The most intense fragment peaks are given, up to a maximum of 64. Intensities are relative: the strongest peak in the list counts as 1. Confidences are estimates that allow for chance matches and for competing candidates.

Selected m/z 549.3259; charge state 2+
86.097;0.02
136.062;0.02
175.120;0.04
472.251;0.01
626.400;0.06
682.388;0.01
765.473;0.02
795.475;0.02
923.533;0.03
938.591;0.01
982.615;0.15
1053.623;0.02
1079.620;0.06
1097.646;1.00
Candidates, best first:
1. DTVRPLLQR (0.99)
PTMs: none
Molecular formula: C47H84N16O14
Theoretical neutral mass: 1096.6353 Da
Precursor error: +1.8 ppm
Intensity explained: 93%
Backbone bonds with an ion: 5 of 8
Source protein: E3 ubiquitin-protein ligase UBR1 (UBR1, Q8IWV7)
Protein positions: 1559-1567
Protein's organism: Homo sapiens
Fragment assignments: 175.120 [y1], 626.400 [y5], 982.615 [y8], 472.251 [b4], 682.388 [b6], 795.475 [b7], 923.533 [b8], 765.473 [y6-NH3], 1097.646 [parent], 86.097 [imm L/I]

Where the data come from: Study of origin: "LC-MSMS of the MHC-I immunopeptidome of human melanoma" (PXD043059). The sample material stems from Homo sapiens. Sample details: extract: MHC class I immunoprecipitated peptides. Digestion enzyme: none used. What were the spectra measured on? orbitrap.